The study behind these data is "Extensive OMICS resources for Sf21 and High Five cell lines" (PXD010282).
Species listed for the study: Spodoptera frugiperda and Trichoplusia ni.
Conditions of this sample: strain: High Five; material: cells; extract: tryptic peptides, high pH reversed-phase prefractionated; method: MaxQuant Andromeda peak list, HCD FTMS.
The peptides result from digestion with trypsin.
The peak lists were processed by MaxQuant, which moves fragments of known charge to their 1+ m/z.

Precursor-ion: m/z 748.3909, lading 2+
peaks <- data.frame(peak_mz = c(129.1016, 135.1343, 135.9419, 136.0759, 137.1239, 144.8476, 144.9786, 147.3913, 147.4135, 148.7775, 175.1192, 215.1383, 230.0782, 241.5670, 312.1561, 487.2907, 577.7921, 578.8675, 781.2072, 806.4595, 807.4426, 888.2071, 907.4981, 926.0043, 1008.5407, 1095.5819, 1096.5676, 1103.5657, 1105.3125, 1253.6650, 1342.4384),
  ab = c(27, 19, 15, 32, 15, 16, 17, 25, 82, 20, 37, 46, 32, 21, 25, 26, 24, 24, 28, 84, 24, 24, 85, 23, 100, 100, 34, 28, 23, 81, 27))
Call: ELSASTTGYVQALR
Chance of being right: 99%
Competing matches: none found
Modified residues: none
Species: Trichoplusia ni
Matched peaks: y(1) at 175.1192 | y(4) at 487.2907 | y(7) at 806.4595 | y(8) at 907.4981 | y(9) at 1008.5407 | y(10) at 1095.5819 | y(12) at 1253.6650 | b(3)-H2O at 312.1561 | a(2) at 215.1383 | Imm-Y at 136.0759